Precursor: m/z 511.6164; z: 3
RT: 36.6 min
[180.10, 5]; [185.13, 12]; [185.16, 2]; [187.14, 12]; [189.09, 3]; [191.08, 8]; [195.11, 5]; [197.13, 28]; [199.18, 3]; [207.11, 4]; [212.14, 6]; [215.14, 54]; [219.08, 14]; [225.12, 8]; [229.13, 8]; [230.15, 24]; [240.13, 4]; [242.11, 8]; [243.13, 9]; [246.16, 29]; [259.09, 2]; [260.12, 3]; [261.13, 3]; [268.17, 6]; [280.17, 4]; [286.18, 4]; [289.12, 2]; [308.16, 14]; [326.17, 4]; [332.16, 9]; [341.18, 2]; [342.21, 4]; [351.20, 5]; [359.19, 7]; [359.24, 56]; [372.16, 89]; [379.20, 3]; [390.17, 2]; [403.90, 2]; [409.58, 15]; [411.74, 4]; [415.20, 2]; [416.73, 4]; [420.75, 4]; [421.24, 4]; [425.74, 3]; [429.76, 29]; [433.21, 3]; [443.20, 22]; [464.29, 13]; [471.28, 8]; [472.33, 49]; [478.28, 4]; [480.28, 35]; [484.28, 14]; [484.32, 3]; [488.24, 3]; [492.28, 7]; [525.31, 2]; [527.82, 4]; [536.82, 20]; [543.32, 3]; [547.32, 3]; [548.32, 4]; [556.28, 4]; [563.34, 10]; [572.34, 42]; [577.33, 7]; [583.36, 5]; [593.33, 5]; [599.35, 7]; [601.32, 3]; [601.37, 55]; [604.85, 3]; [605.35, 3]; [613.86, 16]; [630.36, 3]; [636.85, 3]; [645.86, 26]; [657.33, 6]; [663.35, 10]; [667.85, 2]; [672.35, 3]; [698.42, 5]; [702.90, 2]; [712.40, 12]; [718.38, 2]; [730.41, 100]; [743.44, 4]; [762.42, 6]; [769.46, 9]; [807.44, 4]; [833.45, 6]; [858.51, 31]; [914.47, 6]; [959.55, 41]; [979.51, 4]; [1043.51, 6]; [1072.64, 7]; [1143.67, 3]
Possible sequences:
  ELM(+15.99)ALTKEEIIAR, 99%
Formula: C66H117N17O22S
Bond coverage: 10 of 12
Protein match: Phytoene desaturase (CT0807, Q8KE83)
Species: Chlorobaculum tepidum
Stretches of unproven order: E1-L2, A12-R13
Identified fragments: AL internal = 185.13, M(+15.99)A-CO internal = 191.08, TK-H2O internal = 212.14, a2 = 215.14, M(+15.99)A internal = 219.08, b2-H2O = 225.12, y2-NH3 = 229.13, TK internal = 230.15, b2 = 243.13, y2 = 246.16, EE internal = 259.09, LM(+15.99) internal = 261.13, ALT-H2O internal = 268.17, ALT internal = 286.18, b3-CH4SO = 326.17, LM(+15.99)A internal = 332.16, TKE-H2O internal = 341.18, y3-NH3 = 342.21, TKE internal = 359.19, y3 = 359.24, b3-H2O = 372.16, b3 = 390.17, y7-H2O(2+) = 420.75, y7-NH3(2+) = 421.24, y7(2+) = 429.76, M(+15.99)ALT internal = 433.21, b4-H2O = 443.20, y8-H2O(2+) = 471.28, y4 = 472.33, y8(2+) = 480.28, TKEE internal = 488.24, y9-H2O(2+) = 527.82, y9(2+) = 536.82, b5-H2O = 556.28, y10-H2O(2+) = 563.34, y10(2+) = 572.34, y5-H2O = 583.36, y5 = 601.37, y11-CH4SO(2+) = 613.86, y11-H2O(2+) = 636.85, y11(2+) = 645.86, b6-H2O = 657.33, y6-H2O = 712.40, y6 = 730.41, y7 = 858.51, b8-H2O = 914.47, y8 = 959.55, b9-H2O = 1043.51, y9 = 1072.64, y10 = 1143.67

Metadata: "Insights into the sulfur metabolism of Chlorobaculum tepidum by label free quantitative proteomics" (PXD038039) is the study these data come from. The analysed material came from Chlorobaculum tepidum TLS. Recorded for this sample: material: extracellular sulfur globules; time: 40 hours post incubation. Digestion was done with trypsin. Fragmentation mode: HCD.